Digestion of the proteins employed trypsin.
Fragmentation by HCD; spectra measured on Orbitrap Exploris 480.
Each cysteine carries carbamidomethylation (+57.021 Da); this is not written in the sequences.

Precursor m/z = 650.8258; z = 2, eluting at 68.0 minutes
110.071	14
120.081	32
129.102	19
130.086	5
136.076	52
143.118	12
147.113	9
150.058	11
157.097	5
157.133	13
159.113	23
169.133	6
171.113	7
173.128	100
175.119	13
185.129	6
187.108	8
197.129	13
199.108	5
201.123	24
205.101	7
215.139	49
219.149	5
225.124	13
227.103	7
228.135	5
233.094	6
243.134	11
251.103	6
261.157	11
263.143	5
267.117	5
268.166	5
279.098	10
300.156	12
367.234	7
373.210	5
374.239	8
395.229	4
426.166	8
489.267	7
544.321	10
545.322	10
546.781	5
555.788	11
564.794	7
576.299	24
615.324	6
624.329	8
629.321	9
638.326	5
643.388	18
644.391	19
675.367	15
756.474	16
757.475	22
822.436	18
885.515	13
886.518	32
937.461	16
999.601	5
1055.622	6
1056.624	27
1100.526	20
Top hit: SIYDFVSDLNK
Reliability: firm
Elemental formula: C59H89N13O20 | Precursor mass error: +1.8 ppm | Intensity explained: 41% | Bonds covered: 9 of 10 | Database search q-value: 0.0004 | Stretches of unproven order: S1-I2
Annotation:
F immonium 120.081
y(1)-18 129.102
y(1)-17 130.086
Y immonium 136.076
y(1) 147.113
a(2) 173.128
b(2) 201.123
y(2) 261.157
y(3) 374.239
int(YDF) 426.166
y(4) 489.267
y(5) 576.299
y(6) 675.367
y(7) 822.436
y(8) 937.461
y(9) 1100.526
Likely interfering peptide: ELGLEIVQQLR (2+, m/z 649.38): y(1) 175.119, b(2) 243.134, b(3) 300.156, y(4) 544.321, y(5) 643.388, y(6) 756.474, y(7) 885.515, y(9) 1055.622